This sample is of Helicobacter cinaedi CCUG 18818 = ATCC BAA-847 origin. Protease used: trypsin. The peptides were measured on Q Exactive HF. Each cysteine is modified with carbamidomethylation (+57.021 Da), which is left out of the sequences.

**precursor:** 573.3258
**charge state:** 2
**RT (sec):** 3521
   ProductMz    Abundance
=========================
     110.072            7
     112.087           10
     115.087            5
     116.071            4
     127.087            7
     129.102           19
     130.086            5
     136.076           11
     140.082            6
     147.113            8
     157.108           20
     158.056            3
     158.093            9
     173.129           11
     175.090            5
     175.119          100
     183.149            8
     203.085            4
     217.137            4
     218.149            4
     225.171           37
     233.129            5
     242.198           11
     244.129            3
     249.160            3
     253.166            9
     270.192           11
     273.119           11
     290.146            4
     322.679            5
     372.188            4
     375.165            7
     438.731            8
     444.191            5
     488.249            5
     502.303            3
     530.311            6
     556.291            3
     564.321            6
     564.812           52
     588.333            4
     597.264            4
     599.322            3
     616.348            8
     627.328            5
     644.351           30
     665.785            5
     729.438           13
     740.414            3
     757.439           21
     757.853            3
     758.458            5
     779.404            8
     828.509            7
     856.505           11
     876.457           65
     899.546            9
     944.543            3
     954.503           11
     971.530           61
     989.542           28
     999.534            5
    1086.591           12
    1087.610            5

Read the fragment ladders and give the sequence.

Since the precursor at m/z 573.3258 has charge 2+, its neutral mass is 1144.637 Da.

Here is the y series, read from the C-terminus and starting from water plus a proton (19.018):
y1 175.119: +156.101 = R
y2 290.146: +115.027 = D
y4 502.303: +212.157 = tentatively L/I + V, order unknown
y5 616.348: +114.045 = N
y6 779.404: +163.056 = Y
y7 876.457: +97.053 = P
y8 989.542: +113.085 = L/I
End of the y ladder to MH+: 156.10 = R

b series, read from the N-terminus, beginning at a proton (1.007):
b2 270.192: +269.185 = tentatively L/I + R, order unknown
b4 530.311: +260.119 = tentatively L/I + M(+15.99), or P + Y, order unknown
b5 644.351: +114.040 = N
b6 757.439: +113.088 = L/I
b7 856.505: +99.066 = V
b8 971.530: +115.025 = D
Last b ion to MH+ minus water: 156.10 = R

The peptide comes out as RLPYNIVDR, calculated mass 1144.635 Da. The steps do not tell L from I, so the letters chosen there are not shown by the ladders.

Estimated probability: 0.99
Explained peaks:
112.087: R-NH3 immonium
136.076: Y immonium
157.108: y1-H2O
158.093: y1-NH3
175.119: y1
242.198: a2
253.166: b2-NH3
270.192: b2
273.119: y2-NH3
290.146: y2
322.679: b5^2+
372.188: y3-NH3
375.165: internal PYN
438.731: y7^2+
488.249: internal LPYN
502.303: y4
530.311: b4
564.321: p-H2O^2+
564.812: p-NH3^2+
616.348: y5
627.328: b5-NH3
644.351: b5
729.438: a6
740.414: b6-NH3
757.439: b6
779.404: y6
828.509: a7
856.505: b7
876.457: y7
954.503: b8-NH3
971.530: b8
989.542: y8